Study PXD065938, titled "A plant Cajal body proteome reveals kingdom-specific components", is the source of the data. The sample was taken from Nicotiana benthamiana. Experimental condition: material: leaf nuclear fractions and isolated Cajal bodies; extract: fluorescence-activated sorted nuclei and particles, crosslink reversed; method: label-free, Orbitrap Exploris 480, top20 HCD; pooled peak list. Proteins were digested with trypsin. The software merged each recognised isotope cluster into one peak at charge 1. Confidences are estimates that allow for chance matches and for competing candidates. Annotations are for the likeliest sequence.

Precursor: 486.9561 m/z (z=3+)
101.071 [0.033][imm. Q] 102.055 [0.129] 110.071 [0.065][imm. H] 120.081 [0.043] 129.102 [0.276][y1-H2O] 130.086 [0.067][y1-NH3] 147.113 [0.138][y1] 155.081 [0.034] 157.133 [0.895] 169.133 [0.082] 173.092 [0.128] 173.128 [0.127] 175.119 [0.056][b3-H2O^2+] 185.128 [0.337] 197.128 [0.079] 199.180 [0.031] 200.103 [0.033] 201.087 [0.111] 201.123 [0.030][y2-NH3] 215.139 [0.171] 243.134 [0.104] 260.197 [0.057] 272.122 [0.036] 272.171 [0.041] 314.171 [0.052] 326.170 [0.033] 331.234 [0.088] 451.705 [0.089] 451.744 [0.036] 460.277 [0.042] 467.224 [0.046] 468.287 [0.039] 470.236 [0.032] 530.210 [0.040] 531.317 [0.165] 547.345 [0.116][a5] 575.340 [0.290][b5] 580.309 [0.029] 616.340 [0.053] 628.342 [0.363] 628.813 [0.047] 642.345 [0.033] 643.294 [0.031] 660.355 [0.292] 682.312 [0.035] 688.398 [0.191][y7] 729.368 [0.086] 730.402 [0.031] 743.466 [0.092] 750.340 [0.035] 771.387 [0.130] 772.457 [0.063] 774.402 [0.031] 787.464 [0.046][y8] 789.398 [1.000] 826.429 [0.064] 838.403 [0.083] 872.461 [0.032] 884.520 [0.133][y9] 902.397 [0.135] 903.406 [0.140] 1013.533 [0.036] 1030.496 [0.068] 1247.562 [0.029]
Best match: IRPAHPVTALQGAK, highly likely, 90%
Modified residues: none | Calculated monoisotopic mass: 1457.8467 Da | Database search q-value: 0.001